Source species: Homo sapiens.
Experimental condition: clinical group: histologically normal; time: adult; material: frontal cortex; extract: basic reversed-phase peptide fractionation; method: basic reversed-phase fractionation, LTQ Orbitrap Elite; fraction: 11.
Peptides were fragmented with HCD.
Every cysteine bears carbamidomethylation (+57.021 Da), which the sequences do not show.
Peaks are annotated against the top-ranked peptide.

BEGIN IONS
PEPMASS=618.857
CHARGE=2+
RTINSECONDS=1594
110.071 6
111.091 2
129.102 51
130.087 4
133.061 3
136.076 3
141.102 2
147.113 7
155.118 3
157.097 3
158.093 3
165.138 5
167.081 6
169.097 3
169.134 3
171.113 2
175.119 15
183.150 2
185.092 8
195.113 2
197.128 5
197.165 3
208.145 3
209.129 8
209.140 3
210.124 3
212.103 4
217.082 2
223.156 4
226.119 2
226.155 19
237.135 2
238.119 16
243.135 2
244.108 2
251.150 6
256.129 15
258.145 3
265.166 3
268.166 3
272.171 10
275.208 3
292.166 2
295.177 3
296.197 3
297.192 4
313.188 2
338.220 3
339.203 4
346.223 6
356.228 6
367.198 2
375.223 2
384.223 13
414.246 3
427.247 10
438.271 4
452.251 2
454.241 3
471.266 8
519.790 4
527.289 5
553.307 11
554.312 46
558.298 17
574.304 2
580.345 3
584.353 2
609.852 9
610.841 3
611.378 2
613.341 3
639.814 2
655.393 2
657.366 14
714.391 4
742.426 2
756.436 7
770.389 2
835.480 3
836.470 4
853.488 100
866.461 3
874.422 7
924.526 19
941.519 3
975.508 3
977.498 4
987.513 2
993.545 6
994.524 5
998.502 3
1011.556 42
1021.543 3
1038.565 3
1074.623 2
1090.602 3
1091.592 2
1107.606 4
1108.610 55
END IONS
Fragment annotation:
175.119 → y1 +R
414.246 → y4 +PAA
471.266 → y5 +G
558.298 → y6 +S
657.366 → y7 +V
756.436 → y8 +V
853.488 → y9 +P
427.247 → y9^2
924.526 → y10 +A
1011.556 → y11 +S
1108.610 → y12 +P
226.155 → b2 +KP
313.188 → b3 +S
384.223 → b4 +A
580.345 → b6 +PV
158.093 → y1-NH3
454.241 → y5-NH3
835.480 → y9-H2O
993.545 → y11-H2O
994.524 → y11-NH3
1090.602 → y12-H2O
1091.592 → y12-NH3
208.145 → b2-H2O
209.129 → b2-NH3
295.177 → b3-H2O
367.198 → b4-NH3
452.251 → b10-NH3^2
356.228 → a4
609.852 → prec-H2O^2
141.102 → internal-AP-CO
157.097 → internal-PS-CO
167.081 → internal-PS-H2O
169.097 → internal-AP
169.134 → internal-PV-CO
185.092 → internal-PS
197.128 → internal-PV
226.119 → internal-GPA
238.119 → internal-PSA-H2O
256.129 → internal-PSA
268.166 → internal-APV
296.197 → internal-PVV
Top hit: KPSAPVVSGPAAR - 99%
PTMs: none; Calculated mass: 1235.6986 Da; Explained intensity: 61%; Bond coverage: 10 of 12; Precursor neutral mass: 1235.699 Da